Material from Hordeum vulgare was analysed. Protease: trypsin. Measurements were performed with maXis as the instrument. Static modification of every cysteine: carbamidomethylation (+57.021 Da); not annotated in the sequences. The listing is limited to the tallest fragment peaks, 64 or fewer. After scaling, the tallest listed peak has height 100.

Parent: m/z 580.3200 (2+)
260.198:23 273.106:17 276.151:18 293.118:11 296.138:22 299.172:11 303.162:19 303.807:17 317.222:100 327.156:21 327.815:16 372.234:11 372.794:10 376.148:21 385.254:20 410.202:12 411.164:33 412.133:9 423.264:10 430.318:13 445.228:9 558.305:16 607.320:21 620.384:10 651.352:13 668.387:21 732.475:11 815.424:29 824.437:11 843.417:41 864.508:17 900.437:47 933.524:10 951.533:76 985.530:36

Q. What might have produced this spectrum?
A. AHSDRYIGLK
Match probability: 0.99

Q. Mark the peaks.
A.
y2	260.198
b3	296.138
y3	317.222
b4	411.164
a7	815.424
b7	843.417
y7	864.508
b8	900.437
y8-H2O	933.524
y8	951.533

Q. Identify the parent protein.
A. Predicted protein (F2EJZ0), residues 21 to 30.

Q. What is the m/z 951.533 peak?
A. Peak at m/z 951.533, assigned y8: the last 8 residues (SDRYIGLK), charge 1+.

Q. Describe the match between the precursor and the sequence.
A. A theoretical m/z of 580.3146 puts the error at +9.4 ppm.

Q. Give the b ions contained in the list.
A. b3, b4, b7 and b8.